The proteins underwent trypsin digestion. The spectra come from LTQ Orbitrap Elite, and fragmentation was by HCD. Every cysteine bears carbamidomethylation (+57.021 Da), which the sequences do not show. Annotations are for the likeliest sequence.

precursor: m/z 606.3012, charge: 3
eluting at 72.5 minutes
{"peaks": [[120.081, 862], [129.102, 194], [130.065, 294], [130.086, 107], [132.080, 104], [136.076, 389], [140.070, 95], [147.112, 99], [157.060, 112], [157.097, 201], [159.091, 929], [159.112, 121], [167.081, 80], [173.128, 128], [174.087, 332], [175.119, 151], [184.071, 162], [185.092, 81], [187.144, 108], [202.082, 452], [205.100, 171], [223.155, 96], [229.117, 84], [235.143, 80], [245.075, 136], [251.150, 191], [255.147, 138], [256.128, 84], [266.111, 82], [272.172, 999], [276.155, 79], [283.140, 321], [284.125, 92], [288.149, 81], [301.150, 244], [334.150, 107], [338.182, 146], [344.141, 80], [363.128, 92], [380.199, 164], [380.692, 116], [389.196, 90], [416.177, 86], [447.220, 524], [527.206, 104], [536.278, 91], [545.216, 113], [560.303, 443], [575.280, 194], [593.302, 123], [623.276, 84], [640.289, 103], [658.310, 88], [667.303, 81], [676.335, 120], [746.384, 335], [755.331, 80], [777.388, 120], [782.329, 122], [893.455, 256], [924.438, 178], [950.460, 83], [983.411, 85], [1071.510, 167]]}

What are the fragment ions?
147.112 -> y1, 276.155 -> y2, 447.220 -> y4, 560.303 -> y5, 746.384 -> y6, 893.455 -> y7, 251.150 -> b2, 338.182 -> b3, 536.278 -> b5, 593.302 -> b6, 924.438 -> b9, 1071.510 -> b10, 129.102 -> y1-H2O, 130.086 -> y1-NH3, 288.149 -> b6-H2O++, 676.335 -> b7-H2O, 777.388 -> b8-H2O, 389.196 -> b8-H2O++, 223.155 -> a2, 157.097 -> int(SP-CO), 167.081 -> int(SP-H2O), 185.092 -> int(SP), 256.128 -> int(PTG), 120.081 -> immonium F, 159.091 -> immonium W

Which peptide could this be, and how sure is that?
1. HLSPTGTTEFWLGNEK: 0.99

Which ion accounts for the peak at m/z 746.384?
m/z 746.384 is assigned as y6, that is, the last 6 residues (WLGNEK), charge 1+.

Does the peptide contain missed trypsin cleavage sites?
No, none.

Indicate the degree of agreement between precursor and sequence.
Against the calculated m/z of 606.3003, the error is +1.4 ppm.